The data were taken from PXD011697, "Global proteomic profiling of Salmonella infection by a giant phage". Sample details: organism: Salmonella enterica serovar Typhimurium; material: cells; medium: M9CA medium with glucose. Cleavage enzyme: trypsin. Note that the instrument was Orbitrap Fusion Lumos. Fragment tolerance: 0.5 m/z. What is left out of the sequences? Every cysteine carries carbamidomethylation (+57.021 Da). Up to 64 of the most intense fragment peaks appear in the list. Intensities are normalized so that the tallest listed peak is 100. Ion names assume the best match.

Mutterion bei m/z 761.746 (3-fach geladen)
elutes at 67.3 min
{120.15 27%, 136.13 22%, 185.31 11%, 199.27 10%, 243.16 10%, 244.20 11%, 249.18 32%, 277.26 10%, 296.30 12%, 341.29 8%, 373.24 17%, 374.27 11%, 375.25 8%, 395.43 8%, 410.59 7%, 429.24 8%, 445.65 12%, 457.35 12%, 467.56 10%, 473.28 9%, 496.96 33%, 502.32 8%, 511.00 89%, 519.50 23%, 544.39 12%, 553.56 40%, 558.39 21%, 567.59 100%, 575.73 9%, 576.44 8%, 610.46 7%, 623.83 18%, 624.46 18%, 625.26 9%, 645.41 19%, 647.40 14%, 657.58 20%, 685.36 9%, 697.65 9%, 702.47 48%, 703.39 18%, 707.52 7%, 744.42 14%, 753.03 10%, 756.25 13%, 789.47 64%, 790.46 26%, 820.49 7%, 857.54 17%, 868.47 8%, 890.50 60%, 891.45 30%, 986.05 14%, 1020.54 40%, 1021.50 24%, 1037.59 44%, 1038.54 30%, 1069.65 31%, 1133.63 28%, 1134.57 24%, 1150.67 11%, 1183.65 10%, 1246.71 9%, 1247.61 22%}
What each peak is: 244.20 y2 +PK | 457.35 y4 +GR | 558.39 y5 +T | 645.41 y6 +S | 702.47 y7 +G | 789.47 y8 +S | 395.43 y8 2+ | 890.50 y9 +T | 1037.59 y10 +F | 519.50 y10 2+ | 1150.67 y11 +I | 868.47 y16 2+ | 857.54 b8 | 429.24 b8 2+ | 511.00 b9 2+ +Y | 1133.63 b10 +I | 567.59 b10 2+ | 1246.71 b11 +I | 697.65 b12 2+ +F | 296.30 b3-H2O | 685.36 b6 or y7-NH3 | 1020.54 b9 or b19 2+ | 120.15 imm F | 136.13 imm Y | 703.39 y7 isotope | 790.46 y8 isotope | 891.45 y9 isotope | 1038.54 y10 isotope | 1134.57 b10 isotope
Match: LSLPHHTAYIIFTSGSTGRPK, 0.99
Mods: none | Chemical formula: C104H163N29O29 | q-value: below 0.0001